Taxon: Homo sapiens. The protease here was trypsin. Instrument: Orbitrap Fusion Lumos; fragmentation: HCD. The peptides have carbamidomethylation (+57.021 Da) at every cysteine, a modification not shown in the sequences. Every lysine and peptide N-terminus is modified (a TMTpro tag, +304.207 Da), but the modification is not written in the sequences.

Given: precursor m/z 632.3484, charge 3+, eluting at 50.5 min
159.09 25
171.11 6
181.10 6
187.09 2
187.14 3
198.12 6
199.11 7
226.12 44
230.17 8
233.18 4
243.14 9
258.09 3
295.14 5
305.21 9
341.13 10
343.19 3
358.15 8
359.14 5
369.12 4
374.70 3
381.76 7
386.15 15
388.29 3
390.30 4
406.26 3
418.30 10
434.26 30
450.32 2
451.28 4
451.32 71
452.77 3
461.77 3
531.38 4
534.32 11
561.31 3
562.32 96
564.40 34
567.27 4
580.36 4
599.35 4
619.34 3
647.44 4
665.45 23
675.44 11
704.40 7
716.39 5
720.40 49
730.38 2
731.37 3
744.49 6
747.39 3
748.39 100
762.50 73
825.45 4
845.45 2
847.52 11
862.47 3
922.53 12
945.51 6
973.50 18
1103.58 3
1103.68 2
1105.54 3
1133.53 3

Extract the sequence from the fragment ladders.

For the precursor at m/z 632.3484 in charge state 3+, the neutral mass is 1894.023 Da.

y series | from C-terminus | start H2O + H+ (19.018):
y1 451.32: +432.30 = K(+304.21)
y2 564.40: +113.08 = L/I
y3 665.45: +101.05 = T
y4 762.50: +97.05 = P
y5 922.53: +160.03 = C(+57.02)
Delta mass, final y ion to intact peptide (MH+): 972.50 = a stretch of undetermined residues

Stepping through the b ions from the N-terminus, beginning from a proton (1.007):
b1 434.26: +433.25 = E with the terminal +304.21
b2 562.32: +128.06 = Q
b3 748.39: +186.07 = W
b4 845.45: +97.06 = P
b5 973.50: +128.05 = Q
b6 1133.53: +160.03 = C(+57.02)

Result: EQWPQCPTIK, 1894.027 Da (calculated). The mass differences alone cannot distinguish L from I.

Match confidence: 0.99
Explained peaks: imm W = 159.09, PT-CO internal = 171.11, PT-H2O internal = 181.10, PQ-CO internal = 198.12, PT internal = 199.11, PQ internal = 226.12, CP internal = 258.09, whole tag = 305.21, CPT-H2O internal = 341.13, CPT internal = 359.14, y4²⁺ = 381.76, PQC internal = 386.15, a1 = 406.26, b1 = 434.26, y1 = 451.32, y5-H2O²⁺ = 452.77, y5²⁺ = 461.77, a2 = 534.32, b2 = 562.32, y2 = 564.40, y3-H2O = 647.44, y3 = 665.45, a3 = 720.40, b3-H2O = 730.38, b3-NH3 = 731.37, y4-H2O = 744.49, b3 = 748.39, y4 = 762.50, b4 = 845.45, y5 = 922.53, a5 = 945.51, b5 = 973.50, a6 = 1105.54, b6 = 1133.53